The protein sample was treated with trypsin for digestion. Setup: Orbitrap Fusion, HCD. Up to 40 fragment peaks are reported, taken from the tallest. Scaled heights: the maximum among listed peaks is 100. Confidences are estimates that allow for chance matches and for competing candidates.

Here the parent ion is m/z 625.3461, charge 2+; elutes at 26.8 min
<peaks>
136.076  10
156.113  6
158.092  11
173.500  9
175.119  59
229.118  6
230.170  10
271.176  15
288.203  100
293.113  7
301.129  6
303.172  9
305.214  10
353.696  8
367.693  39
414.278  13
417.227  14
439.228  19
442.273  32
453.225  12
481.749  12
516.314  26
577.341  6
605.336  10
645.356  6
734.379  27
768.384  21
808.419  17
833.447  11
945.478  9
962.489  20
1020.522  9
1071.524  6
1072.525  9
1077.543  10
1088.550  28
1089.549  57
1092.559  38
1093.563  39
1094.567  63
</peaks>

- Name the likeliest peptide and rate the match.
  #1 [TMTpro]-HYEVEIR 98%

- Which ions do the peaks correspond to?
  288.203: y_2+
175.119: y_1+
442.273: b_1+
734.379: b_3+
516.314: y_4+
962.489: b_5+
808.419: y_6+
271.176: y_2-NH3+
417.227: b_4++
414.278: a_1+
481.749: b_5++
158.092: y_1-NH3+
833.447: b_4+
136.076: immonium Y
305.214: tag ion
605.336: b_2+
293.113: internal YE
229.118: internal EV
645.356: y_5+
577.341: a_2+